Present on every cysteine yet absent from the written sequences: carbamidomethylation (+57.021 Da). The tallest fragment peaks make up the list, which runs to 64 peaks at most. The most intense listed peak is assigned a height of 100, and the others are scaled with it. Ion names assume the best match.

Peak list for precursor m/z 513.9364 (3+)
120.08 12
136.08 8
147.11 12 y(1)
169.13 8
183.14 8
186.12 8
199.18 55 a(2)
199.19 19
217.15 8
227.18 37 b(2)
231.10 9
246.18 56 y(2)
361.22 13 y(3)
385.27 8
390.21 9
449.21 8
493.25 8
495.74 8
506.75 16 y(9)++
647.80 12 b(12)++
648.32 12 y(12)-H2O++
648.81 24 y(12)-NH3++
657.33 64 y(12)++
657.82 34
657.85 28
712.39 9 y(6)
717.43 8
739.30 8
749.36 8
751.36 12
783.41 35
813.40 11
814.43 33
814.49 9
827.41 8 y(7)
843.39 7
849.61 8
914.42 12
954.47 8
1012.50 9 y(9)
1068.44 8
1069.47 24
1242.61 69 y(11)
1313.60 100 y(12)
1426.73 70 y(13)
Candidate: LLATEGQDHTLDVK - 99%
Modified residues: none; Molecular formula: C66H110N18O24; Calculated mass: 1538.7940 Da; Matched intensity: 60%; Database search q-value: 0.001; Neutral mass: 1538.787 Da; Order not shown by the fragments: T4-E5, G6-Q7, H9-L11

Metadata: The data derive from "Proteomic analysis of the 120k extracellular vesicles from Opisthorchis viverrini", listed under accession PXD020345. Sample: Opisthorchis viverrini. The study characterises the proteome of purified 120k extracellular vesicles secreted by adult Opisthorchis viverrini liver flukes. The vesicles were split by sequential extraction into surface peptides released by trypsin shaving, intravesicular cargo proteins and membrane proteins. Cargo and membrane proteins were each run on a gel and cut into five slices. The sample: material: 120k extracellular vesicles from adult worm excretory/secretory products; medium: RPMI 1640 with 1% glucose; extract: intravesicular cargo proteins (sonication release); fraction: gel slice 1. The sample was digested using trypsin. Run on TripleTOF 6600.